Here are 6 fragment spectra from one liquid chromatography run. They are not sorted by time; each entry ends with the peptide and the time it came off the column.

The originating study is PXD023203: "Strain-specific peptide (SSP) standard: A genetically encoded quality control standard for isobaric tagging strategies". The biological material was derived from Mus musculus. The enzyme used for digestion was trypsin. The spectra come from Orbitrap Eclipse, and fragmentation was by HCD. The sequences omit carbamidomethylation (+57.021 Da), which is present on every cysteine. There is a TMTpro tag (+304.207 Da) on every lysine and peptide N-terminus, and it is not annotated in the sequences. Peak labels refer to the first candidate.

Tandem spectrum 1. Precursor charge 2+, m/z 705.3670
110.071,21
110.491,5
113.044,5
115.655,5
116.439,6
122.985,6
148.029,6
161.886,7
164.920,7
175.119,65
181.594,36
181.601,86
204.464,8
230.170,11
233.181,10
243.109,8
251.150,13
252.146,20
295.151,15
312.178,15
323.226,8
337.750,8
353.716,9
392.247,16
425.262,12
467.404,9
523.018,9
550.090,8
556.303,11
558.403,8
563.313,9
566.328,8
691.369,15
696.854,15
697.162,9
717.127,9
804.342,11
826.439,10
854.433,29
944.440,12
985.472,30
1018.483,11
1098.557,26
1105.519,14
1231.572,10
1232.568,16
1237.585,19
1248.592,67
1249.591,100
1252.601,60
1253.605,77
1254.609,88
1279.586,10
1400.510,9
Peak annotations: 175.119 = y(1) +R, 312.178 = y(2) +H, 425.262 = y(3) +L, 556.303 = y(4) +M, 1018.483 = y(8), 392.247 = b(1) +S, 563.313 = b(3) +GN, 691.369 = b(4) +Q, 854.433 = b(5) +Y, 985.472 = b(6) +M, 1098.557 = b(7) +L, 295.151 = y(2)-NH3, 944.440 = y(7)-NH3, 826.439 = a(5), 696.854 = p-NH3^2+, 110.071 = immonium H
Plausible peptides:
1. SGNQYMLHR [99%]
RT: 14.0 min

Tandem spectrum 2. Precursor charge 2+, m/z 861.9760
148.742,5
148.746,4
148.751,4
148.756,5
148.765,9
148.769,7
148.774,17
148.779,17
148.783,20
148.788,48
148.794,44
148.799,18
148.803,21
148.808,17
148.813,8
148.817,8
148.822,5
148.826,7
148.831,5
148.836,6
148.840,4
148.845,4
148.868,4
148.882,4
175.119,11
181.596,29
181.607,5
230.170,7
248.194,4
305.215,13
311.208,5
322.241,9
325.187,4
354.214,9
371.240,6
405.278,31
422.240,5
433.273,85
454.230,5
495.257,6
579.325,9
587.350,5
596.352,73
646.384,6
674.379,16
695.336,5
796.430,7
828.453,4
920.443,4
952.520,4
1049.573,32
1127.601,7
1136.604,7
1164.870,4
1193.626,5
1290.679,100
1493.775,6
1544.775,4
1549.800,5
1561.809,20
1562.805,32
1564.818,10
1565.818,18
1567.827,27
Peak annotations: 175.119 = y(1) +R, 371.240 = y(3) +PV, 596.352 = y(6) +PGA, 796.430 = y(8) +AE, 952.520 = y(10) +GV, 1049.573 = y(11) +P, 1136.604 = y(12) +S, 1193.626 = y(13) +G, 1290.679 = y(14) +P, 433.273 = b(1) +Q, 587.350 = b(3) +PG, 674.379 = b(4) +S, 828.453 = b(6) +PG, 1127.601 = b(9) +VAE, 354.214 = y(3)-NH3, 579.325 = y(6)-NH3, 405.278 = a(1), 646.384 = a(4), 325.187 = int. PGVA, 422.240 = int. PGAPV, 454.230 = int. PGVAE, 495.257 = int. PGSPGV, 305.215 = cleaved tag
Plausible peptides:
1. QPGSPGVAEPGAPVR [99%]
RT: 32.1 min

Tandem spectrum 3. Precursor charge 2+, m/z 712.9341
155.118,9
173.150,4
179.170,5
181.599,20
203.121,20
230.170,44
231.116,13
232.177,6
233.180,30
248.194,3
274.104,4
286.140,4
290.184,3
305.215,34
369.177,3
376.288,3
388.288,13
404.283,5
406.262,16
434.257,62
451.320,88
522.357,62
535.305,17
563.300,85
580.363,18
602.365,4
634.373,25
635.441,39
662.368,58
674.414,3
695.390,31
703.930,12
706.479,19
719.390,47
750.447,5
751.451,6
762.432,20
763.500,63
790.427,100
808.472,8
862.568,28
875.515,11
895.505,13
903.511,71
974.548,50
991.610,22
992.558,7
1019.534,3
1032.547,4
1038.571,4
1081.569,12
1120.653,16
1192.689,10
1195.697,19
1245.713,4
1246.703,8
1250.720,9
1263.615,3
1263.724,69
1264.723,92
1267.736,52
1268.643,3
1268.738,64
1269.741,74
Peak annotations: 451.320 = y(1) +K, 522.357 = y(2) +A, 635.441 = y(3) +L, 706.479 = y(4) +A, 763.500 = y(5) +G, 862.568 = y(6) +V, 991.610 = y(7) +E, 434.257 = b(1) +E, 563.300 = b(2) +E, 662.368 = b(3) +V, 719.390 = b(4) +G, 790.427 = b(5) +A, 903.511 = b(6) +L, 974.548 = b(7) +A, 406.262 = a(1), 535.305 = a(2), 634.373 = a(3), 762.432 = a(5), 875.515 = a(6), 703.930 = p-H2O^2+, 286.140 = int. EVG, 305.215 = cleaved tag
Plausible peptides:
1. EEVGALAK [99%]
RT: 50.5 min

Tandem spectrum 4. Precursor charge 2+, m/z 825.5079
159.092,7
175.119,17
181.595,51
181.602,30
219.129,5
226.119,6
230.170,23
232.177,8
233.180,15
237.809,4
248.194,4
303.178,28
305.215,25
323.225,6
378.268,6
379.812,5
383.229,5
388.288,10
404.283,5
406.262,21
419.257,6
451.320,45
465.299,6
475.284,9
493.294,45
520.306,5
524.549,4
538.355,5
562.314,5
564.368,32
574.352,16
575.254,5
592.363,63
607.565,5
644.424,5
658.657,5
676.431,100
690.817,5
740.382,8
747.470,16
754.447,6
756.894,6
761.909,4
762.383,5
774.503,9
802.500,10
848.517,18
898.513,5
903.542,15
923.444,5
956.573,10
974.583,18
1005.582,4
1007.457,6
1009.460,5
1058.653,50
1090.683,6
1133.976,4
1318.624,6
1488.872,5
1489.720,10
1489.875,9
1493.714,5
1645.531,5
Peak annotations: 451.320 = y(1) +K, 676.431 = y(3) +PQ, 747.470 = y(4) +A, 848.517 = y(5) +T, 1058.653 = y(7) +PL, 406.262 = b(1) +T, 493.294 = b(2) +S, 592.363 = b(3) +V, 802.500 = b(5) +PL, 903.542 = b(6) +T, 974.583 = b(7) +A, 475.284 = b(2)-H2O, 574.352 = b(3)-H2O, 956.573 = b(7)-H2O, 378.268 = a(1), 465.299 = a(2), 564.368 = a(3), 774.503 = a(5), 226.119 = int. PQ, 383.229 = int. PLTA, 305.215 = cleaved tag
Plausible peptides:
1. TSVPLTAPQK [99%]
RT: 62.2 min

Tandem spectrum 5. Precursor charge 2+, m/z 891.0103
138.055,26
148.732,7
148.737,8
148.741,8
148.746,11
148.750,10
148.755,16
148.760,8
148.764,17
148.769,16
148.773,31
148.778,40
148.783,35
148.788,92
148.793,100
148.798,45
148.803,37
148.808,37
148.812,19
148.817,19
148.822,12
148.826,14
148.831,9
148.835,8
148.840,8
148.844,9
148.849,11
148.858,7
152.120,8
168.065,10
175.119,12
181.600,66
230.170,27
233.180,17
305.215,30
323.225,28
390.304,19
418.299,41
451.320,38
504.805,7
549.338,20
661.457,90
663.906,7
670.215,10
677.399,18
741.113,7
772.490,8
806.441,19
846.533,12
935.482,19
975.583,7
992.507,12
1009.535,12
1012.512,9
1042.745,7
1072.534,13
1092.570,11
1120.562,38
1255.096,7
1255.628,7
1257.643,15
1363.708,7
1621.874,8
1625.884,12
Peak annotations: 451.320 = y(1) +K, 661.457 = y(3) +PL, 846.533 = y(5) +GQ, 975.583 = y(6) +E, 418.299 = b(1) +I, 549.338 = b(2) +M, 677.399 = b(3) +Q, 806.441 = b(4) +E, 935.482 = b(5) +E, 992.507 = b(6) +G, 1120.562 = b(7) +Q, 772.490 = y(4)-NH3, 390.304 = a(1), 1092.570 = a(7), 305.215 = cleaved tag
Plausible peptides:
1. IMQEEGQPLK [99%]
RT: 69.0 min

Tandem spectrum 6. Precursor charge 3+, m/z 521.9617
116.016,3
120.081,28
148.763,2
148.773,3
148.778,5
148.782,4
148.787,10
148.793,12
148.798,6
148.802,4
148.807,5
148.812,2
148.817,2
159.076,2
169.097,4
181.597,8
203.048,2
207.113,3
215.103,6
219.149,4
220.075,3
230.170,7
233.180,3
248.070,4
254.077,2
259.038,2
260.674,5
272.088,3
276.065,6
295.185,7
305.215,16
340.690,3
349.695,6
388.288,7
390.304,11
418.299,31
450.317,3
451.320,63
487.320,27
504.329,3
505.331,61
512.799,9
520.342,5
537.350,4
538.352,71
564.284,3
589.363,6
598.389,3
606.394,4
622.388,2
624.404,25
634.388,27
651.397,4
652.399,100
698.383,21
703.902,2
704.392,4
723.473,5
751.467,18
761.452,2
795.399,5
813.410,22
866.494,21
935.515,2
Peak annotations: 451.320 = y(1) +K, 538.352 = y(2) +S, 698.383 = y(3) +C, 349.695 = y(3)^2+, 813.410 = y(4) +D, 418.299 = b(1) +I, 505.331 = b(2) +S, 652.399 = b(3) +F, 751.467 = b(4) +V, 866.494 = b(5) +D, 520.342 = y(2)-H2O, 260.674 = y(2)-H2O^2+, 340.690 = y(3)-H2O^2+, 795.399 = y(4)-H2O, 487.320 = b(2)-H2O, 634.388 = b(3)-H2O, 390.304 = a(1), 624.404 = a(3), 723.473 = a(4), 215.103 = int. VD, 220.075 = int. CS-CO, 248.070 = int. CS, 276.065 = int. DC, 120.081 = immonium F, 305.215 = cleaved tag
Plausible peptides:
1. ISFVDCSK [99%]
RT: 77.5 min